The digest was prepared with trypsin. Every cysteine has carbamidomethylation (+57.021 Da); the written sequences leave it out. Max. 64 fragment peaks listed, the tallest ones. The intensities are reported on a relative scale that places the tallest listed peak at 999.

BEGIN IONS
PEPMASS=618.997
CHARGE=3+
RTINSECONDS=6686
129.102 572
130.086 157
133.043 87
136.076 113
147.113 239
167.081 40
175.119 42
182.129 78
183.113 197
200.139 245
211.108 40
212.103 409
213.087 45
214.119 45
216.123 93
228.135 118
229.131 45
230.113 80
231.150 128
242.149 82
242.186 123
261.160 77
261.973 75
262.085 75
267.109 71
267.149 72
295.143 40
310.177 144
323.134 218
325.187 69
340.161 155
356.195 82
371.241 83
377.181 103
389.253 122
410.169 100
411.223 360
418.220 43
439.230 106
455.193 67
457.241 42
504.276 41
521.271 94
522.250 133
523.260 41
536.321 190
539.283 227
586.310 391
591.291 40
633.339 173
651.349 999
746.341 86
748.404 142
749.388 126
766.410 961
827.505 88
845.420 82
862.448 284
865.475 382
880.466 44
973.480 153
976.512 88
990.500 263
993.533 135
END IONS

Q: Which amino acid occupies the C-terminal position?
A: That is lysine (K).

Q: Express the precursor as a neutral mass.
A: First m/z − 1.00728, then × 3: 1853.969 Da.

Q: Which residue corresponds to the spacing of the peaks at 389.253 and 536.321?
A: The gap amounts to 147.068; the matching residue is phenylalanine (F) at residue mass 147.068.

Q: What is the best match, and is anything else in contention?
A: KLFFDPNQVNLQTYK, 99%

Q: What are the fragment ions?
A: y1 +K (147.113), y2 +Y (310.177), y3 +T (411.223), y4 +Q (539.283), y6 +NL (766.410), y7 +V (865.475), y8 +Q (993.533), b2 +KL (242.186), b3 +F (389.253), b4 +F (536.321), b5 +D (651.349), b6 +P (748.404), b7 +N (862.448), b8 +Q (990.500), y1-H2O (129.102), y1-NH3 (130.086), y4-H2O (521.271), y4-NH3 (522.250), y6-NH3 (749.388), y8-NH3 (976.512), b3-H2O (371.241), b5-H2O (633.339), b7-NH3 (845.420), b8-NH3 (973.480), internal QV-CO (200.139), internal PN (212.103), internal DP (213.087), internal VN (214.119), internal QV (228.135), internal QT (230.113), internal LQ (242.149), internal LF (261.160), internal FF-CO (267.149), internal FF (295.143), internal PNQ (340.161), internal NLQ (356.195), internal FFD (410.169), internal PNQV (439.230), internal DPNQ (455.193), internal NLQT (457.241), internal LFFD (523.260), immonium Y (136.076)

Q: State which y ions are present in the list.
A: y1, y2, y3, y4, y6, y7 and y8.

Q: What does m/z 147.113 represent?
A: The annotation at m/z 147.113 is y1, which stands for the last residue (K), charge 1+.

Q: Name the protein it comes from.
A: Aminopeptidase HP_1037 (HP_1037, O25681, Helicobacter pylori), residues 84 to 98.